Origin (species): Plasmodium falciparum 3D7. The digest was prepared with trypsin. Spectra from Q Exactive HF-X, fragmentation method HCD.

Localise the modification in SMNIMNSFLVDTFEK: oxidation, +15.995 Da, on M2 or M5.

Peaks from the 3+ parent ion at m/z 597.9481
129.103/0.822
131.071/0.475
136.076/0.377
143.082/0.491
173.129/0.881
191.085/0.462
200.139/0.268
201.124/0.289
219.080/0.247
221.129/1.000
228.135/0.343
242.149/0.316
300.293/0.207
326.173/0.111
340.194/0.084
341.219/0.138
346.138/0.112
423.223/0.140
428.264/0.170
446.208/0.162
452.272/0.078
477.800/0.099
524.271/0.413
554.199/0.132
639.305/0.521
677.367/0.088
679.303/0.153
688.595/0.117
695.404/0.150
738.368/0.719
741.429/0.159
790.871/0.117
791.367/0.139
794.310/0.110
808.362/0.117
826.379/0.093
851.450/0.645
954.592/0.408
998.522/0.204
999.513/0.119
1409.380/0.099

M5 fits b2 at 219.080 and b4 at 446.208; the alternative, M2, fails to. Modification site M5, peptide SMNIM[+15.9949]NSFLVDTFEK.

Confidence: confident
Identified fragments: y1-18 (129.103); a2 (191.085); b2 (219.080); y3 (423.223); b4 (446.208); y4 (524.271); y5 (639.305); y6 (738.368); b7 (794.310); y7 (851.450); y8 (998.522)